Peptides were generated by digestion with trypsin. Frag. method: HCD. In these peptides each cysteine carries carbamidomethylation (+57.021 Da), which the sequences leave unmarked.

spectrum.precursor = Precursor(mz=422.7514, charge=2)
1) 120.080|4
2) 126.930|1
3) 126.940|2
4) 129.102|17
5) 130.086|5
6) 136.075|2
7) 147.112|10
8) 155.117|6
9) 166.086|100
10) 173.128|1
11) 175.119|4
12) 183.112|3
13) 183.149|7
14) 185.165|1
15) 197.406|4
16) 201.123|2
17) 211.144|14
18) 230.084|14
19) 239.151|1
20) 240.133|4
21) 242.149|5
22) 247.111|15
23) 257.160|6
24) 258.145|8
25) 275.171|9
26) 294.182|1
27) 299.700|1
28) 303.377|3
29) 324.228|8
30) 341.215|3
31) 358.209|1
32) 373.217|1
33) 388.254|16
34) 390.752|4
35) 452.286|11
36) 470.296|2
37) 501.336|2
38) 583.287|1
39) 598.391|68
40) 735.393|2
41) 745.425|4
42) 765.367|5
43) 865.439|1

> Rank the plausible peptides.
VM(+15.99)PIIQK
Match confidence: 0.99

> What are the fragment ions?
129.102,y1-H2O
130.086,y1-NH3
147.112,y1
183.112,b2-CH4SO
247.111,b2
257.160,y2-H2O
258.145,y2-NH3
275.171,y2
299.700,y5^2
324.228,PII internal
341.215,y6-CH4SO^2
373.217,y6^2
388.254,y3
390.752,p-CH4SO^2
452.286,PIIQ internal
501.336,y4
598.391,y5
745.425,y6

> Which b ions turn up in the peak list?
b2.

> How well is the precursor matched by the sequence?
The computed m/z is 422.7517; the error is therefore -0.7 ppm.

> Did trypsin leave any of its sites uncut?
Count: 0.

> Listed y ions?
y1, y2, y3, y4, y5 and y6.